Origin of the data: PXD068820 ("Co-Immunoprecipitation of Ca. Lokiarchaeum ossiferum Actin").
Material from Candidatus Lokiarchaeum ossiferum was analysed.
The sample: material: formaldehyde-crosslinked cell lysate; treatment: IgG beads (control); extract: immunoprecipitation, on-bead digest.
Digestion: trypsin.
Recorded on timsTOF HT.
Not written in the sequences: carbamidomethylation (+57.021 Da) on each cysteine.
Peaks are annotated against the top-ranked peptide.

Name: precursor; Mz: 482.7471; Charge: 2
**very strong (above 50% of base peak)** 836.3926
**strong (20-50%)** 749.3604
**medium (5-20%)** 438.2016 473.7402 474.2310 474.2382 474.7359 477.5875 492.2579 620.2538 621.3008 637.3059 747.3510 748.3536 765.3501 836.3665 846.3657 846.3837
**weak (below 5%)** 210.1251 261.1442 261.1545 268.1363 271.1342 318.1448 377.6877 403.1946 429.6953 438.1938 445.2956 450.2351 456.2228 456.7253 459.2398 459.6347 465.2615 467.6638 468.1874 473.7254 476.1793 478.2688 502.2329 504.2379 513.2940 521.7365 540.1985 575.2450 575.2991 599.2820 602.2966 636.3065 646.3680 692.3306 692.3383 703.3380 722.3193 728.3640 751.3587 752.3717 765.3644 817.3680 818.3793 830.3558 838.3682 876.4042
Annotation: {"318.1448": "int. MVS", "473.7402": "p-H2O(2+)", "474.2310": "p-NH3(2+)", "492.2579": "y4", "621.3008": "y5", "692.3383": "y6", "703.3380": "b7", "749.3604": "y7", "818.3793": "y8-H2O", "836.3926": "y8"}
Best hit: KSGAEMVSR
Assignment confidence: near certain
Modified residues: none | Elemental formula: C38H69N13O14S | Precursor mass error: -1.2 ppm | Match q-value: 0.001 | Protein match: Archaeal histone A (NEF87_003109, A0ABY6HTI7) | Position in protein: 15-23 | Neutral mass: 963.480 Da